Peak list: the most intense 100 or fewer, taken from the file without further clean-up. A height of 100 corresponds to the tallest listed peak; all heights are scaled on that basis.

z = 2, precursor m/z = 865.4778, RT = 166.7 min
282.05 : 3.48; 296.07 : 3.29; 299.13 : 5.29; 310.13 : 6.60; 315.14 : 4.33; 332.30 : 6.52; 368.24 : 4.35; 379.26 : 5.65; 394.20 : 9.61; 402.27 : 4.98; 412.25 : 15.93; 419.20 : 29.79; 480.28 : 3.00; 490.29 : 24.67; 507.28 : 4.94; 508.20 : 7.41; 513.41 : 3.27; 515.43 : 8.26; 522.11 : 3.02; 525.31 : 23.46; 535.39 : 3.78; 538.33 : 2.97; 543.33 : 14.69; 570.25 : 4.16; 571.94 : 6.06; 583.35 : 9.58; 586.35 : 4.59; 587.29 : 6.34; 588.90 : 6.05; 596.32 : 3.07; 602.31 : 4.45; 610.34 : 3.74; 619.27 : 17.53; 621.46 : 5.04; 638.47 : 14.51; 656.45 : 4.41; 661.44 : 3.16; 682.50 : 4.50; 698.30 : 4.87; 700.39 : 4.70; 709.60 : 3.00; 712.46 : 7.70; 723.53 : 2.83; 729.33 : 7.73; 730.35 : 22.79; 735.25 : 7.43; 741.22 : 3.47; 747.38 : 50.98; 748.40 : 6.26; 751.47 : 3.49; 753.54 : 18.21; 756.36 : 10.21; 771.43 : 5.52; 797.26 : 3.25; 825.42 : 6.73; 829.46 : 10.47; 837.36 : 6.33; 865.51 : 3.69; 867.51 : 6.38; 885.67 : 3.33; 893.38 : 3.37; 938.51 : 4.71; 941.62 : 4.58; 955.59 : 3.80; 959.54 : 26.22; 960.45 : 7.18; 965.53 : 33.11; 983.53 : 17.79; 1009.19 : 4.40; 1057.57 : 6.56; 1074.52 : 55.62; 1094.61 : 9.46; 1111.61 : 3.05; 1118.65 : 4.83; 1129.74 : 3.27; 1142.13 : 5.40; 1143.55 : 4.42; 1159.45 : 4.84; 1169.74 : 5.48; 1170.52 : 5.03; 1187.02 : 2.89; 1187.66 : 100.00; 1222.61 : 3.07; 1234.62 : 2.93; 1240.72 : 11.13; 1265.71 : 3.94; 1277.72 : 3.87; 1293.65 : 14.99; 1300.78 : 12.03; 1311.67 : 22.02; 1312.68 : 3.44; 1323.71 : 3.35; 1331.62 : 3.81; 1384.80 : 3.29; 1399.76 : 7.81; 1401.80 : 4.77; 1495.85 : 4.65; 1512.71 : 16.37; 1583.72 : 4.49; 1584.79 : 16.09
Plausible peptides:
1. LSQTILDLVQEASNAK (confidence 99%)
Modifications: none
Chemical formula: C74H128N20O27
Cleavages seen: 11 of 15
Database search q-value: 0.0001
Assignments:
  1187.66 y(11)
  1074.52 y(10)
  747.38 y(7)
  965.53 b(9)-18
  419.20 y(4)
  959.54 y(9)
  490.29 y(5)
  525.31 b(5)-18
  730.35 y(7)-17
  1311.67 b(12)
  753.54 b(7)-18
  983.53 b(9)
  619.27 y(6)
  1512.71 b(14)
  412.25 b(4)-18
  1293.65 b(12)-18
  543.33 b(5)
  638.47 b(6)-18
  1300.78 y(12)
  1240.72 b(11)
  829.46 y(8)-17
  1094.61 b(10)-17
  515.43 a(5)
  729.33 y(7)-18
  960.45 y(9) isotope
  1057.57 y(10)-17
  332.30 y(3)
  867.51 b(8)-17
  748.40 y(7) isotope
  771.43 b(7)
  1401.80 y(13)
  1495.85 b(14)-17
  941.62 y(9)-18
  602.31 y(6)-17
  656.45 b(6)
  315.14 y(3)-17
  955.59 a(9)
  1312.68 b(12) isotope
  1384.80 y(13)-17
  1222.61 b(11)-18
  1111.61 b(10)
  480.28 y(9)^2

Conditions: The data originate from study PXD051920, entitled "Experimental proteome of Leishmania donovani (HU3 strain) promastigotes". The sample material stems from Leishmania donovani. The sample: strain: HU3; material: promastigote cells; time: mid-logarithmic growth phase; medium: RPMI with 10% fetal bovine serum and hemin. Protein digestion was performed with trypsin. Mass spectrometer used: LTQ Orbitrap Velos. The fragment scans are low resolution (about ±0.5 m/z).